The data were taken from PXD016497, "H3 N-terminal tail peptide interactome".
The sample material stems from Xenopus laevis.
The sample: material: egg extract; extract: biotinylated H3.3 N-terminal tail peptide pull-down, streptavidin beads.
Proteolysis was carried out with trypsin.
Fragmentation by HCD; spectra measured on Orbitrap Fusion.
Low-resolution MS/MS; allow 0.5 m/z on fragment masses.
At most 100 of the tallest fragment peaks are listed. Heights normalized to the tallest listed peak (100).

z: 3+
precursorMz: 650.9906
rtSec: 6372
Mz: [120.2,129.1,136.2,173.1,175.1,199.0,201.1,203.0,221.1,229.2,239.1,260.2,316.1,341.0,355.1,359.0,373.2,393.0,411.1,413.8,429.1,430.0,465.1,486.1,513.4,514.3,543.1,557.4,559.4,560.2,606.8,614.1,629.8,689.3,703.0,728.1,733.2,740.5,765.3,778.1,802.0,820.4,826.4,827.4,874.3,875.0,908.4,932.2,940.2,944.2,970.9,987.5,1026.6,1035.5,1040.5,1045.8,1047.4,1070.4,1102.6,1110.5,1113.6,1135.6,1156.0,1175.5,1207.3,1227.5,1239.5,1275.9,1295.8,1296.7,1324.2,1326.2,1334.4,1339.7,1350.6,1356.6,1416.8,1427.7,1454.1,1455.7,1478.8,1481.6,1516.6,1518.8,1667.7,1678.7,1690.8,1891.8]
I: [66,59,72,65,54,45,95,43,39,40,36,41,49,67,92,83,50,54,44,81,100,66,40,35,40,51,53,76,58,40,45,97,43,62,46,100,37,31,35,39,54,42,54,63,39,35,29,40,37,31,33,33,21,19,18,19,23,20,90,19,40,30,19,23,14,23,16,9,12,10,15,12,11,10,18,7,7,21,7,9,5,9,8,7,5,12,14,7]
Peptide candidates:
* SDFFDLLSSLHLEGQSR, probability 0.99
Elemental formula: C86H131N23O29; Calculated monoisotopic mass: 1949.9483 Da; Mass error: +0.9 ppm; Explained intensity: 24%; Bond coverage: 10 of 16; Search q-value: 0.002; Order not fixed by the main ion series: S9-L10, L12-S16
Ion assignments:
175.1	y1
689.3	y6
826.4	y7
413.8	y7 2+
1026.6	y9
1113.6	y10
557.4	y10 2+
614.1	y11 2+
1339.7	y12
728.1	y13 2+
875.0	y15 2+
932.2	y16 2+
203.0	b2
820.4	b7-H2O
120.2	Imm-F